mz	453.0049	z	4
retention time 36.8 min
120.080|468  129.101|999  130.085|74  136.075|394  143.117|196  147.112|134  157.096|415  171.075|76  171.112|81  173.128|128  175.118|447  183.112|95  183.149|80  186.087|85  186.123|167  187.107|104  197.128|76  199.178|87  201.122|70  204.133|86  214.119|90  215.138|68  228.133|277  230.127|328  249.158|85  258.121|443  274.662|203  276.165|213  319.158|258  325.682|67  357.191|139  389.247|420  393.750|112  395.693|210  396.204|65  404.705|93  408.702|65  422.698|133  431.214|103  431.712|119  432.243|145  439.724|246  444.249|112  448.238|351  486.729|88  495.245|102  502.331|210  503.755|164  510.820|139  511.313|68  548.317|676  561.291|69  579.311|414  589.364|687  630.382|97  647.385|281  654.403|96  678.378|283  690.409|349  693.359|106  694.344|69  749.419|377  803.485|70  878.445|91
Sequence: HKLENANAQLTSLLTR
Match probability: 0.98
Modifications: none; Molecular formula: C77H133N25O25; Monoisotopic mass: 1807.9904 Da; Mass error: +0.0 ppm; Bonds covered: 9 of 15; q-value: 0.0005; Source protein: Structural maintenance of chromosomes protein 3 (smc-3, B2FDA8); Order not fixed by the main ion series: H1-A6, N7-A8
Fragment annotation:
* 175.118 = y1
* 276.165 = y2
* 389.247 = y3
* 502.331 = y4
* 589.364 = y5
* 690.409 = y6
* 803.485 = y7
* 693.359 = b6
* 878.445 = b8
* 439.724 = b8++
* 503.755 = b9++
* 186.123 = y3-H2O++
* 395.693 = b7-NH3++
* 431.214 = b8-NH3++
* 495.245 = b9-NH3++

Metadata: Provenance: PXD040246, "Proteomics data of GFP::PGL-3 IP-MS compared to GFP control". Derived from Caenorhabditis elegans. Experimental condition: material: embryos; treatment: heat stress (26 °C); extract: GFP-Trap immunoprecipitation. Digestion protease: trypsin. Mass spectrometer Orbitrap Exploris 480, fragmentation HCD.